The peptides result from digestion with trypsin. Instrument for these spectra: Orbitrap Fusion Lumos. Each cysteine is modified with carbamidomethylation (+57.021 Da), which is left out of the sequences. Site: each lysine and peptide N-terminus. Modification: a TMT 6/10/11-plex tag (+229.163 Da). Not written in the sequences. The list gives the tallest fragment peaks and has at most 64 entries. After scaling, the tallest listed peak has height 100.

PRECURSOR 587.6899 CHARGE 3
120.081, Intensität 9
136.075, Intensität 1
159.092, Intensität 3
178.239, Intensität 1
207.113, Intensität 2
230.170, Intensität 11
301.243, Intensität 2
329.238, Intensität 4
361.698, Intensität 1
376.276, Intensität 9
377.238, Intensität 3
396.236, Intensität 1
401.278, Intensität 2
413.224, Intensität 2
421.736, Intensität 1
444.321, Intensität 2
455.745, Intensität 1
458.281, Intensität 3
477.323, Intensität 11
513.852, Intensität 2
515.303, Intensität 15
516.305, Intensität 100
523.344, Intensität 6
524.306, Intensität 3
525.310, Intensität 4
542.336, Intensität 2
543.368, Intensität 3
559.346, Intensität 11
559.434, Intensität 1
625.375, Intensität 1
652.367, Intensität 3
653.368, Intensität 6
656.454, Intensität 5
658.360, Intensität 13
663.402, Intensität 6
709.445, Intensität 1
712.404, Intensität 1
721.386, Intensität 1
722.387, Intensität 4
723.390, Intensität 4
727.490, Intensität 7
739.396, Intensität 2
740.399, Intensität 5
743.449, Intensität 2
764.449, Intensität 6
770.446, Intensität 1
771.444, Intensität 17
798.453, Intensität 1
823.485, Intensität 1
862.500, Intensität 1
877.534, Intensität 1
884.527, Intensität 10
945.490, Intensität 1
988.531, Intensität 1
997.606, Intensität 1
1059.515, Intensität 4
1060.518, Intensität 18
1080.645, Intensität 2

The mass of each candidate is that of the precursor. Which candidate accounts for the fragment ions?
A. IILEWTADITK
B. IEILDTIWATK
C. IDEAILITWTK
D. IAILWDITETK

C: IDEAILITWTK. Ion matches (b and y): 5 for A, 2 for B, 10 for C and 2 for D.

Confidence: 0.99
Interpreted peaks:
376.276  y1
477.323  y2
663.402  y3
764.449  y4
877.534  y5
458.281  b2
658.360  b4
771.444  b5
884.527  b6
997.606  b7
1080.645  b8-H2O
743.449  a5
159.092  imm(W)
230.170  whole tag